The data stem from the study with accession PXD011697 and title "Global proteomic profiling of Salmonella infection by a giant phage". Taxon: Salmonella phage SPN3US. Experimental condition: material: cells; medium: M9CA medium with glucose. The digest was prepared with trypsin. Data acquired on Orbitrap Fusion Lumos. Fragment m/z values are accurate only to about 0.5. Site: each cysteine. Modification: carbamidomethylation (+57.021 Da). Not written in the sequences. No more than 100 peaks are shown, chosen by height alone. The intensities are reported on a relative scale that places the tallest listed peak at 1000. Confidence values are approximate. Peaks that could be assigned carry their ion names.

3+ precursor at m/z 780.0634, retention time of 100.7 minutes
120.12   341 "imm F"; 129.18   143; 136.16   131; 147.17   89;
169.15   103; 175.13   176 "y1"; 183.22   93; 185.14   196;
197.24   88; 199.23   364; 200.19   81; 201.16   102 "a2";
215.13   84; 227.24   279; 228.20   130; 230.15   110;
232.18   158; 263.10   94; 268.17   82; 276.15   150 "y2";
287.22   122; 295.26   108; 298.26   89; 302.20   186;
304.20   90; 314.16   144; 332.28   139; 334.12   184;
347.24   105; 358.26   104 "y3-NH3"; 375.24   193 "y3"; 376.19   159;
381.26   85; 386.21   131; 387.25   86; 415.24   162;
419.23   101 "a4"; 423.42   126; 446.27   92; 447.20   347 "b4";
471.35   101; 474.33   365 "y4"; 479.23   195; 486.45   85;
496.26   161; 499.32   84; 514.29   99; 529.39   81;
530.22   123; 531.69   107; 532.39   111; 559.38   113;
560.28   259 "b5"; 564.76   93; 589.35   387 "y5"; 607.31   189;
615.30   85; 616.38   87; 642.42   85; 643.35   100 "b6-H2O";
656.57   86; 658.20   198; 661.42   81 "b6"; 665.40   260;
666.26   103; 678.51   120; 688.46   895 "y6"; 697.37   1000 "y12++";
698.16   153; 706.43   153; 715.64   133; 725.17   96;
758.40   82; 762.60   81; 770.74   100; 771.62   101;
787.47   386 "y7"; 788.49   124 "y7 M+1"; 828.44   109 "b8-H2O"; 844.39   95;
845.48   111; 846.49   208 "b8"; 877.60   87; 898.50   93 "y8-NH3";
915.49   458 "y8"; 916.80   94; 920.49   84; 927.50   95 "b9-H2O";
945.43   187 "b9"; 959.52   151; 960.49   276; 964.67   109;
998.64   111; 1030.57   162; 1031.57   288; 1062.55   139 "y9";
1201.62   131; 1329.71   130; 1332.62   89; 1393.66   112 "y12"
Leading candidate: IDM(ox)ALTQGVPSFM(ox)QVVDVVTR - firm, 99%
Theoretical neutral mass: 2337.1709 Da; Bond coverage: 14 of 20; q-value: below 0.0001; Neutral mass: 2337.168 Da